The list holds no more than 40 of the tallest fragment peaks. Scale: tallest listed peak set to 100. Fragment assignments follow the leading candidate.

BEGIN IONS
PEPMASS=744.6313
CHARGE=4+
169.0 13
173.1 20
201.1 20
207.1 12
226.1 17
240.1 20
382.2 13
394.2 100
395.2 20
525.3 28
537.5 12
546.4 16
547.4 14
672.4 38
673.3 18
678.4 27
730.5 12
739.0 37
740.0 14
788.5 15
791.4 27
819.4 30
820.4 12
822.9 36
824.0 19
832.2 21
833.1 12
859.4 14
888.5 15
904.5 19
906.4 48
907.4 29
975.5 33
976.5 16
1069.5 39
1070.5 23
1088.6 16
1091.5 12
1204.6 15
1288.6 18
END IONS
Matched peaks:
  226.1 y2
  394.2 y4
  395.2 y4 iso1
  525.3 y5
  546.4 b9++
  672.4 y6
  673.3 y6 iso1
  739.0 b13++
  788.5 b14++
  819.4 y7
  820.4 y7 iso1
  822.9 b15-H2O++
  832.2 b15++
  859.4 b7
  888.5 b16-H2O++ or y8-H2O
  906.4 y8
  907.4 y8 iso1
  1069.5 y9
  1070.5 y9 iso1
  1091.5 b9
  1204.6 b10
Peptide call: TEHK(+8.01)LEITMLSQGVSMLYSFFMPAAK(+8.01) (near certain, 99%)
Formula: C122[13C]12H211N27[15N]4O38S3
Precursor mass error: -0.6 ppm
Cleavages seen: 13 of 25
Protein match: Ubiquitin-like modifier-activating enzyme 1 (UBA1, P22314)
Protein's organism: Homo sapiens
Order not fixed by the main ion series: T1-I7, T8-M9, S11-G13, M16-L17, P23-A24, A25-K26

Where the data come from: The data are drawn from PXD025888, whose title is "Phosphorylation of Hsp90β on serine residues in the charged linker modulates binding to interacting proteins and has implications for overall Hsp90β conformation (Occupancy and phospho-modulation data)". Species sampled: Homo sapiens. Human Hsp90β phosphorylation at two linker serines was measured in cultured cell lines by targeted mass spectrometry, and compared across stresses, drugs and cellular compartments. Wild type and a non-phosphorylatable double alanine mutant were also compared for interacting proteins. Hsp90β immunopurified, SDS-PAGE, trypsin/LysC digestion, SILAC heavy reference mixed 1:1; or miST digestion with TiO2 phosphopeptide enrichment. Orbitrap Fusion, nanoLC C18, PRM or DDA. Spectra were acquired on Orbitrap Fusion. Fragments were measured at unit resolution, so match them within 0.5 m/z.